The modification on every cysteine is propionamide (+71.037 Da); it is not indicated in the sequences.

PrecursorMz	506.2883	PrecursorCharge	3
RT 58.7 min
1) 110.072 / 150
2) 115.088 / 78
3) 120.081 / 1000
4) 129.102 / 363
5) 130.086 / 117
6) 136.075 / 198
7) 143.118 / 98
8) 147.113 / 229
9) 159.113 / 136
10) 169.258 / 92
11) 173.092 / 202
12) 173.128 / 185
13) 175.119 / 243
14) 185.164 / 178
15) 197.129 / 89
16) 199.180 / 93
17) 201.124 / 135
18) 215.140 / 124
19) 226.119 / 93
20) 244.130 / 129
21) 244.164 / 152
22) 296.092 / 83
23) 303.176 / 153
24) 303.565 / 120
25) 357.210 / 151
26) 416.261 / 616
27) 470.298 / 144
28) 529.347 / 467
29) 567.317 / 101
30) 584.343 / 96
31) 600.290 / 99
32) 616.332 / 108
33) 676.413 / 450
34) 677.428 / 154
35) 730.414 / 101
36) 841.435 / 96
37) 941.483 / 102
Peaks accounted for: 175.12 -> y1, 303.18 -> y2, 416.26 -> y3, 529.35 -> y4, 676.41 -> y5, 244.13 -> b2, 357.21 -> b3, 470.30 -> b4, 584.34 -> b5, 841.44 -> b7, 226.12 -> b2-H2O, 567.32 -> b5-NH3, 120.08 -> imm(F)
Interpretation: KDIINEQFLLQR (confidence 0.99)
PTMs: none | Formula: C68H113N19O20 | Calculated monoisotopic mass: 1515.8409 Da | Precursor mass error: +1.4 ppm | Explained intensity: 52% | Bond coverage: 9 of 11 | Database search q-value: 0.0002 | From protein: Very long-chain specific acyl-CoA dehydrogenase, mitochondrial (ACADVL, P48818) | Taxon: Bos taurus | Precursor neutral mass: 1515.843 Da | Residues whose order the peaks leave open: K1-D2, E6-Q7

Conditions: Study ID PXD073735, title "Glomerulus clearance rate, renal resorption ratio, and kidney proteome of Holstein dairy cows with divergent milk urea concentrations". Derived from Bos taurus. For digestion, trypsin was used. Instrument of acquisition: Q Exactive HF.